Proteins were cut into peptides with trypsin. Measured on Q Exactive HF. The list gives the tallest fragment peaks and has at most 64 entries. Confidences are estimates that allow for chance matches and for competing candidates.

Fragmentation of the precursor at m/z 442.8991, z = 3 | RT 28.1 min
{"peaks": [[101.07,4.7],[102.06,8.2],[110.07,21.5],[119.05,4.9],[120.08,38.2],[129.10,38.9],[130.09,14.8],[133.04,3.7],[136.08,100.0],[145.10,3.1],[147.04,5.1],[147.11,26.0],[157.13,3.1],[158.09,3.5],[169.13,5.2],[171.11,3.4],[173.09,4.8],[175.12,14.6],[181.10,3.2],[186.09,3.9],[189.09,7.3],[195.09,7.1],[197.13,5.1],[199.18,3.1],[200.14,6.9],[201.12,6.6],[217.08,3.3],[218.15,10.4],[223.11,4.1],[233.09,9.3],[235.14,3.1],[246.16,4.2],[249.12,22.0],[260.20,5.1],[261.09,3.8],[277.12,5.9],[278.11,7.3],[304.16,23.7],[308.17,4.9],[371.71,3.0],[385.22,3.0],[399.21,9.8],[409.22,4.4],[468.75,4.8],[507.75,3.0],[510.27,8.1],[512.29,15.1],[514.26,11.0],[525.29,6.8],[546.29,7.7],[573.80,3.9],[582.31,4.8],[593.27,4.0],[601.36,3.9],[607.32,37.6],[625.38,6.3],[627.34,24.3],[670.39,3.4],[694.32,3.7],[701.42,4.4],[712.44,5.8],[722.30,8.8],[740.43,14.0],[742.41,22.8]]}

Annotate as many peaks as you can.
| m/z | ion |
|---|---|
| 147.11 | y1 +K |
| 218.15 | y2 +A |
| 546.29 | y5 +VND |
| 742.41 | y7 +PV |
| 371.71 | y7^2+ |
| 468.75 | y9^2+ +GH |
| 525.29 | y10^2+ +I |
| 582.31 | y11^2+ +N |
| 278.11 | b2 +YN |
| 129.10 | y1-H2O |
| 130.09 | y1-NH3 |
| 200.14 | y2-H2O |
| 201.12 | y2-NH3 |
| 627.34 | y6-H2O |
| 573.80 | y11-NH3^2+ |
| 261.09 | b2-NH3 |
| 308.17 | int. IGH |
| 110.07 | imm. H |
| 136.08 | imm. Y |

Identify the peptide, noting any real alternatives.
{"YNIGHPVVNDAK": "99%"}

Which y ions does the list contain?
y1, y2, y5, y7, y9, y10 and y11.

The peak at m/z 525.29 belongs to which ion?
The signal at m/z 525.29 corresponds to y10^2+, namely the last 10 residues (IGHPVVNDAK), charge 2+.